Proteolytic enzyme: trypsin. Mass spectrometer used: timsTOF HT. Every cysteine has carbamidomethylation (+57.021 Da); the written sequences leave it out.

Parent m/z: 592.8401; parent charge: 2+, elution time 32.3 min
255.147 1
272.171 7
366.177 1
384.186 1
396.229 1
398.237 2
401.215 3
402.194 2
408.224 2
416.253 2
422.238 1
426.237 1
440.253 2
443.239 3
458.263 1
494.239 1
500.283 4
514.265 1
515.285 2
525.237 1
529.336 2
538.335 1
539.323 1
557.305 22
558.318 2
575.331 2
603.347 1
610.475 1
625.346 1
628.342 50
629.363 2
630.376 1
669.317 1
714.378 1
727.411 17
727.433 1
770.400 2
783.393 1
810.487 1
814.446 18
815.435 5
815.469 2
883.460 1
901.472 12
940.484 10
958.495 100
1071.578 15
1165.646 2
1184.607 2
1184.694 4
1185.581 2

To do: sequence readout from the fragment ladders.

The neutral mass is 1183.666 Da for the 2+ precursor at m/z 592.8401.

y series from the C-terminal end, starting value H2O + H+ (19.018):
y2 272.171: +253.153 = a gap that may be P + R (this step gives no order)
y3 401.215: +129.044 = E
y4 500.283: +99.068 = V
y5 557.305: +57.022 = G
y6 628.342: +71.037 = A
y7 727.411: +99.069 = V
y8 814.446: +87.035 = S
y9 901.472: +87.026 = S
y10 958.495: +57.023 = G
y11 1071.578: +113.083 = L/I
Remaining mass between the last y ion and MH+: 113.09 = L/I

Putting the steps together: LLGSSVAGVE<253.153>. This is not a full sequence. Each L may be isoleucine.

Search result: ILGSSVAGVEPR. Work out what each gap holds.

253.153: PR, 253.154 by calculation
Total: 1183.656 Da calculated, 1183.666 Da from the precursor.

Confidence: near certain, 99%
Annotated peaks: 958.495 = y10 | 628.342 = y6 | 557.305 = y5 | 814.446 = y8 | 727.411 = y7 | 1071.578 = y11 | 901.472 = y9 | 940.484 = y10-H2O | 272.171 = y2 | 500.283 = y4 | 401.215 = y3 | 440.253 = b5-H2O | 539.323 = b6-H2O | 384.186 = y3-NH3 | 458.263 = b5 | 883.460 = y9-H2O | 255.147 = y2-NH3